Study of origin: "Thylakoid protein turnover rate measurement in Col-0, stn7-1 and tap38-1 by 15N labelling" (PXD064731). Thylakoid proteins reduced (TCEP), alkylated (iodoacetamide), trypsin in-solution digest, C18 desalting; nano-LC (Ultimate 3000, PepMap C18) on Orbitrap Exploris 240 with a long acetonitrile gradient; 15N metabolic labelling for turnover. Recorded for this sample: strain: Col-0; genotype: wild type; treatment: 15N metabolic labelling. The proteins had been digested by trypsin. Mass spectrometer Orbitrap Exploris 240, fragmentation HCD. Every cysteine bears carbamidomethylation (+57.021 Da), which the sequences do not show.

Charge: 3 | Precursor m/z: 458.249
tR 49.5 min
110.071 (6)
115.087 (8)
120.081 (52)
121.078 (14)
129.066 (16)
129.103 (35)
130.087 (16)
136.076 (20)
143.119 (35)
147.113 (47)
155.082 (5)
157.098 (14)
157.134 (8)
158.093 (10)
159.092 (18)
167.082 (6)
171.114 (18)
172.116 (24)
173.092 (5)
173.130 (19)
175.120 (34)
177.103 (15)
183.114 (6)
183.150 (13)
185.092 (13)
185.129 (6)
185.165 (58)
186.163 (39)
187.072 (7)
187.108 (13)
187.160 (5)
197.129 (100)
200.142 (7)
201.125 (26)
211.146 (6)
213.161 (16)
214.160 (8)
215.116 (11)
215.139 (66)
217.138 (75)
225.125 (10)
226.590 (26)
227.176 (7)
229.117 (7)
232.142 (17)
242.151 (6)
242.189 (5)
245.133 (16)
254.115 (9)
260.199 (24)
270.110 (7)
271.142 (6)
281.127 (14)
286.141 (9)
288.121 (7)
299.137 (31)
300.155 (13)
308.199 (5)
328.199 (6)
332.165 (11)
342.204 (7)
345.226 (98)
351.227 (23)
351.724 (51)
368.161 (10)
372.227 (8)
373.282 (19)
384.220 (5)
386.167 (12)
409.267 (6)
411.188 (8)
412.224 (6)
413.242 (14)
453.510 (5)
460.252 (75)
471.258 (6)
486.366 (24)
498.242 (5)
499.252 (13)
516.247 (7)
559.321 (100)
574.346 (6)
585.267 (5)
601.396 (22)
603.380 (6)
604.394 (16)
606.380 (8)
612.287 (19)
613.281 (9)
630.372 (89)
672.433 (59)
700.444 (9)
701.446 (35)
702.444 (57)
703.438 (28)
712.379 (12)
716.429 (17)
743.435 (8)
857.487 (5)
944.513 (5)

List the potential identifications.
MISPSNIAVDIGR
Certainty: 0.99

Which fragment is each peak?
  175.12 y1
  232.14 y2
  345.23 y3
  460.25 y4
  559.32 y5
  743.44 y7
  372.23 y7++
  857.49 y8
  944.51 y9
  245.13 b2
  332.17 b3
  516.25 b5
  158.09 y1-NH3
  215.12 y2-NH3
  328.20 y3-NH3
  498.24 b5-H2O
  612.29 b6-H2O
  217.14 a2
  281.13 PSN-H2O internal
  286.14 AVD internal
  299.14 PSN internal
  386.17 SPSN internal
  412.22 PSNI internal